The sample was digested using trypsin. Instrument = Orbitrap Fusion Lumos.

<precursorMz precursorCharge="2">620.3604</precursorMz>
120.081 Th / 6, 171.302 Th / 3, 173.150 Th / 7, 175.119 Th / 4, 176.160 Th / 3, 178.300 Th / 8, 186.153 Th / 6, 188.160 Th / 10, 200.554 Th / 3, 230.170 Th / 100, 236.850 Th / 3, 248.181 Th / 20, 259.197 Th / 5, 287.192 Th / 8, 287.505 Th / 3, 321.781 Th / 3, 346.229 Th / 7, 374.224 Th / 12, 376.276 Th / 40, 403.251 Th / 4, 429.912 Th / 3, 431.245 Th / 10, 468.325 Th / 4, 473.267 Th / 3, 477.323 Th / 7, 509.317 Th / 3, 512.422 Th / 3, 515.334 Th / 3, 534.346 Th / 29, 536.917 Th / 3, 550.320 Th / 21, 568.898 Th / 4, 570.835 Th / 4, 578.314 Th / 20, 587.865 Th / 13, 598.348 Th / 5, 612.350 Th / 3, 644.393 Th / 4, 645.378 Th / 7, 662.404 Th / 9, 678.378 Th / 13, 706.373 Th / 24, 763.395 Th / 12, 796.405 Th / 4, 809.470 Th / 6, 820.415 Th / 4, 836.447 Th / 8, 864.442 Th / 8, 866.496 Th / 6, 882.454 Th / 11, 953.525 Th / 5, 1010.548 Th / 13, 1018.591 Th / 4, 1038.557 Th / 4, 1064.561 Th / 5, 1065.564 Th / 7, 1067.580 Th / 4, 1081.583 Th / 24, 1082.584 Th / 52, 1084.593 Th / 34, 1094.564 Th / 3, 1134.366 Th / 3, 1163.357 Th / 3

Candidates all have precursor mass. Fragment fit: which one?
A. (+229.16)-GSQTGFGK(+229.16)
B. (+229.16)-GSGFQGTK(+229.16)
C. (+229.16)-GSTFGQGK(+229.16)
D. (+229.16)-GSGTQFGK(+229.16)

The answer is (+229.16)-GSGFQGTK(+229.16), option B. How many b and y ions match? 6 for A, 14 for B, 6 for C and 8 for D.

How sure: high
Annotation: 376.276 is y1; 477.323 is y2; 534.346 is y3; 662.404 is y4; 809.470 is y5; 866.496 is y6; 953.525 is y7; 287.192 is b1; 374.224 is b2; 431.245 is b3; 578.314 is b4; 706.373 is b5; 763.395 is b6; 864.442 is b7; 644.393 is y4-H2O; 645.378 is y4-NH3; 259.197 is a1; 346.229 is a2; 403.251 is a3; 550.320 is a4; 678.378 is a5; 836.447 is a7; 120.081 is Imm-F; 230.170 is tag ion